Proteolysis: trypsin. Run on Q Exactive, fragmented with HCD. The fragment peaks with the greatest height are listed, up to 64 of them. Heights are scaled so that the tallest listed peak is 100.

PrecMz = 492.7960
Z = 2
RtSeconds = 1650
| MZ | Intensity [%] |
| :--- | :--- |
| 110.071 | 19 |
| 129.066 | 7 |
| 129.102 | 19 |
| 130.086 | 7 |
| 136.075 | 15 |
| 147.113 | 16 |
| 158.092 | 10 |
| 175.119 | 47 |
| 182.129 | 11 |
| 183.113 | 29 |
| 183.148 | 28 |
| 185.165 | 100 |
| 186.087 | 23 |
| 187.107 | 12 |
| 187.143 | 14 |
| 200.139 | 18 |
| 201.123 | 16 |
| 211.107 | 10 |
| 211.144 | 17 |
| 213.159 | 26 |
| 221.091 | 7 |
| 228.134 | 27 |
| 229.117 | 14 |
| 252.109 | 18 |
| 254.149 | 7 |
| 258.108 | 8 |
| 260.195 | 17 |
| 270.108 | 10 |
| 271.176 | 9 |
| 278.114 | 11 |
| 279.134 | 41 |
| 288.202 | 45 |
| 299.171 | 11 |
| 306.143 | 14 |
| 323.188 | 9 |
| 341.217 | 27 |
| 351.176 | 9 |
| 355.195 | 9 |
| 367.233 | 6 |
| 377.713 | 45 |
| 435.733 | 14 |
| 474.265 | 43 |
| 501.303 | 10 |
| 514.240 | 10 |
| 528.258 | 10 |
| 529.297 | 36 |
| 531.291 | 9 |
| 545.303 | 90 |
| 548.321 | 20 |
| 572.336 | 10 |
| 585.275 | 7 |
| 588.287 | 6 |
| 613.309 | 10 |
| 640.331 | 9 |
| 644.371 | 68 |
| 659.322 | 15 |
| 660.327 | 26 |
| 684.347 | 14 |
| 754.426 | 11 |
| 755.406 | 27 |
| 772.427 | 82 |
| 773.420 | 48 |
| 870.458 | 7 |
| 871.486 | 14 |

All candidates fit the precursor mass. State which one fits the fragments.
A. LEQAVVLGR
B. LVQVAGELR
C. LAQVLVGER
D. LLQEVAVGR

Candidate B, LVQVAGELR. Looking at matched b and y ions, we get 2 for A, 8 for B, 2 for C and 2 for D.

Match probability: 0.99
Annotated peaks: 175.12: y1, 288.20: y2, 474.27: y4, 545.30: y5, 644.37: y6, 772.43: y7, 213.16: b2, 341.22: b3, 158.09: y1-NH3, 271.18: y2-NH3, 755.41: y7-NH3, 377.71: y7-H2O++, 185.17: a2, 129.07: internal AG, 200.14: internal VQ-CO, 228.13: internal VQ, 258.11: internal AGE, 299.17: internal QVA